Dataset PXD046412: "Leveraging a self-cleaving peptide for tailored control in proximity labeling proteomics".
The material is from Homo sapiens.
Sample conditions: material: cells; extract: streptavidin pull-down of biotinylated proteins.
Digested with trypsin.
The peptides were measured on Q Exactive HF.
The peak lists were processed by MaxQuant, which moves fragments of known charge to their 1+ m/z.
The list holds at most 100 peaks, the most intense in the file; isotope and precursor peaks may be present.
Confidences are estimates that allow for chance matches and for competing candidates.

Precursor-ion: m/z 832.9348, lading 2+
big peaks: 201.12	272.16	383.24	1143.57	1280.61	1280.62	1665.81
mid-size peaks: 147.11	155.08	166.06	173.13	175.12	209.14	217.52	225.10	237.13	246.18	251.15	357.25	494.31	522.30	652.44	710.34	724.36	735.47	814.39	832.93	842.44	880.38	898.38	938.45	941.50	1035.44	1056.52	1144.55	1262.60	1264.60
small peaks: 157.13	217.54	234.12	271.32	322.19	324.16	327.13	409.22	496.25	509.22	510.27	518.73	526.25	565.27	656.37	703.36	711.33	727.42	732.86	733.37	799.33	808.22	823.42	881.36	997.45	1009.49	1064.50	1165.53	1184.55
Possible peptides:
* TVAIHSDVDASSVHVK (99%)
Modified residues: none; Elemental formula: C71H117N21O25; Precursor error: +1.3 ppm; Intensity explained: 58%; Cleavages seen: 12 of 15; Protein: Propionyl-CoA carboxylase alpha chain, mitochondrial (PCCA, P05165); Precursor neutral mass: 1663.855 Da
What each peak is: 147.11 = y1, 173.13 = a2, 201.12 = b2, 209.14 = VH-CO internal, 225.10 = HS internal, 237.13 = VH internal, 246.18 = y2, 251.15 = IH internal, 272.16 = b3, 322.19 = AIH internal, 383.24 = y3, 409.22 = AIHS internal, 494.31 = a5, 496.25 = b10-H2O^2+, 522.30 = b5, 656.37 = y6, 710.34 = b14^2+, 724.36 = b7, 727.42 = y7, 732.86 = y14^2+, 823.42 = b8, 832.93 = precursor^2+, 842.44 = y8, 938.45 = b9, 941.50 = y9, 1009.49 = b10, 1056.52 = y10, 1143.57 = y11, 1165.53 = b12-H2O, 1262.60 = y12-H2O, 1264.60 = b13-H2O, 1280.62 = y12